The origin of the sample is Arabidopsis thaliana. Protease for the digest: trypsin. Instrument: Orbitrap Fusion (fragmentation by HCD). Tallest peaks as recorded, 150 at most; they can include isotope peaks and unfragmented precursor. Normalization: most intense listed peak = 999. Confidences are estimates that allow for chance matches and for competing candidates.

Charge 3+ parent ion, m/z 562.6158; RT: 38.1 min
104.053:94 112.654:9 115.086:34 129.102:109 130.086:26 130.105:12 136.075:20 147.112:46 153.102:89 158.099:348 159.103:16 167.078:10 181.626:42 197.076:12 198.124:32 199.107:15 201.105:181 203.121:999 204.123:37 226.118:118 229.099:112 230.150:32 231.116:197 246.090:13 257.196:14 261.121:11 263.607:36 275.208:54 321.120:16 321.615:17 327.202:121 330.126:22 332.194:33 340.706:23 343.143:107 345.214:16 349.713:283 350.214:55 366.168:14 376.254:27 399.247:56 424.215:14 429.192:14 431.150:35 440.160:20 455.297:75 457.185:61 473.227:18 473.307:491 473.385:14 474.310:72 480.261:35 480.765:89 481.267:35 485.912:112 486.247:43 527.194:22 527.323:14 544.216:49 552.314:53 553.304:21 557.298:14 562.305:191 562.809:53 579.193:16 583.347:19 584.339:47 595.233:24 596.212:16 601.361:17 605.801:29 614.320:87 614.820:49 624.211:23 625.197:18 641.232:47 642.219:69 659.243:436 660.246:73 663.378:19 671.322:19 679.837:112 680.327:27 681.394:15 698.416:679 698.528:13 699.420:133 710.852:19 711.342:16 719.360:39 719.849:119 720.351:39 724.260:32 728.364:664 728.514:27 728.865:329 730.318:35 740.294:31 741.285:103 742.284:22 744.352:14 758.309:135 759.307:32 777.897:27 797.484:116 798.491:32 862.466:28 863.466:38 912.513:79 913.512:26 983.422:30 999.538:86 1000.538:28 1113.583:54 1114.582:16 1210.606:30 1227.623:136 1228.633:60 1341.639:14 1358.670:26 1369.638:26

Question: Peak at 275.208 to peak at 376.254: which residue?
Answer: The separation is 101.046, consistent with threonine (T) at residue mass 101.048.

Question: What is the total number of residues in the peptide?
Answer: Number of residues: 15.

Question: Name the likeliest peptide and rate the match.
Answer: MVPMNNSDVPQPTKK, probability 0.99

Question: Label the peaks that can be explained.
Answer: 104.053 is immonium M | 129.102 is y1-H2O | 130.086 is y1-NH3 | 130.105 is y1-H2O isotope | 147.112 is y1 | 198.124 is int PQ-CO | 199.107 is int PT | 201.105 is int PM-CO | 203.121 is a2 | 204.123 is a2 isotope | 226.118 is int PQ | 229.099 is int PM | 230.150 is int TK | 231.116 is b2 | 246.090 is int MN | 257.196 is y2-H2O | 275.208 is y2 | 327.202 is int PTK | 340.706 is y6-H2O++ | 343.143 is int PMN | 349.713 is y6++ | 350.214 is y6++ isotope | 376.254 is y3 | 399.247 is y7++ | 424.215 is int PQPT | 431.150 is int NNSD | 455.297 is y4-H2O | 457.185 is int PMNN | 473.307 is y4 | 474.310 is y4 isotope | 485.912 is y13+++ | 486.247 is y13+++ isotope | 544.216 is int PMNNS | 552.314 is int PQPTK | 557.298 is y10++ | 584.339 is y5-NH3 | 601.361 is y5 | 605.801 is y11-NH3++ | 614.320 is y11++ | 614.820 is y11++ isotope | 659.243 is int PMNNSD | 660.246 is int PMNNSD isotope | 671.322 is y12-NH3++ | 679.837 is y12++ | 681.394 is y6-NH3 | 698.416 is y6 | 699.420 is y6 isotope | 719.360 is y13-H2O++ | 719.849 is y13-NH3++ | 720.351 is y13-NH3++ isotope | 728.364 is y13++ | 728.865 is y13++ isotope | 777.897 is y14++ | 797.484 is y7 | 798.491 is y7 isotope | 912.513 is y8 | 913.512 is y8 isotope | 999.538 is y9 | 1000.538 is y9 isotope | 1113.583 is y10 | 1114.582 is y10 isotope | 1210.606 is y11-NH3 | 1227.623 is y11 | 1228.633 is y11 isotope | 1341.639 is y12-NH3 | 1358.670 is y12